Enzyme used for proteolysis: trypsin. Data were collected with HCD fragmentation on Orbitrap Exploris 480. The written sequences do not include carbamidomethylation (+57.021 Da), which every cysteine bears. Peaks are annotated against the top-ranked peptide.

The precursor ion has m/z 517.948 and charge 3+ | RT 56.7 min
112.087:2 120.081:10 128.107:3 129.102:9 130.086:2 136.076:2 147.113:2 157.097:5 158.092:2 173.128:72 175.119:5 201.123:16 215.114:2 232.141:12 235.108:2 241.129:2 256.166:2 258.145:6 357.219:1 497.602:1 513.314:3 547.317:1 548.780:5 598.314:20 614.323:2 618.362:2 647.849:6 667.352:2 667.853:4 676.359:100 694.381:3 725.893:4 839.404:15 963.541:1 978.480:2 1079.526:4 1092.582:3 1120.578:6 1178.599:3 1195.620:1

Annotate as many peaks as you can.
676.359 [y12++], 173.128 [a2+], 598.314 [y10++], 201.123 [b2+], 839.404 [y7+], 232.141 [y2+], 120.081 [immonium F], 129.102 [int VG-CO], 258.145 [b3+], 647.849 [y11++], 175.119 [y1+], 548.780 [y9++], 157.097 [int VG], 1079.526 [y9-NH3+], 725.893 [y13++], 667.853 [y12-H2O++ M+1], 1178.599 [y10-NH3+], 235.108 [int FS], 667.352 [y12-H2O++], 256.166 [int VGV], 112.087 [immonium R-NH3], 158.092 [y1-NH3+], 215.114 [y2-NH3+], 978.480 [y8-NH3+], 1195.620 [y10+]

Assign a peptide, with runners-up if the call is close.
* TVGVVTRPFSFEGR	near certain